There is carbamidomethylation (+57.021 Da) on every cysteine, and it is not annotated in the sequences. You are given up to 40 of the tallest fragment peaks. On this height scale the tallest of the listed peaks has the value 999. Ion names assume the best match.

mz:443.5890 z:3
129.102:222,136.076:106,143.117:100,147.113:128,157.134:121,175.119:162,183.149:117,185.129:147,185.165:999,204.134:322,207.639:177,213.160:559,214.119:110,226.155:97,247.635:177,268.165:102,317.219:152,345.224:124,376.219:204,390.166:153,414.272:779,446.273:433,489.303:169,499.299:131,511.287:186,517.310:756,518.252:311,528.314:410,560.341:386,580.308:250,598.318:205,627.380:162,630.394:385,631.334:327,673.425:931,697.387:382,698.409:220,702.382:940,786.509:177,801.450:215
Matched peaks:
* 147.11 = y1 +K
* 204.13 = y2 +G
* 317.22 = y3 +L
* 414.27 = y4 +P
* 207.64 = y4 2+
* 528.31 = y5 +N
* 627.38 = y6 +V
* 226.16 = b2 +KP
* 702.38 = b6
* 801.45 = b7 +V
* 129.10 = y1-H2O
* 511.29 = y5-NH3
* 268.17 = internal PLG
* 390.17 = internal PEY
* 136.08 = immonium Y
Proposed sequence: KPEYLAVNPLGK
ID confidence: near certain, 99%
Lower-ranked matches: none close
Mods: none; Formula: C62H101N15O17; Cleavages seen: 7 of 11; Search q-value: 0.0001; Measured neutral mass: 1327.745 Da; Order taken from the database: K1-P2, E3-A6
Probably mixed in: VLLALTQK (2+), giving b2 213.16, y3 376.22, y4 489.30, y5 560.34, y6 673.43, y7 786.51

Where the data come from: Sampled organism(s): Methylocystis hydrogenophila. Sample details: strain: SC2; material: cells. The proteins had been digested by trypsin. MS used: Q Exactive.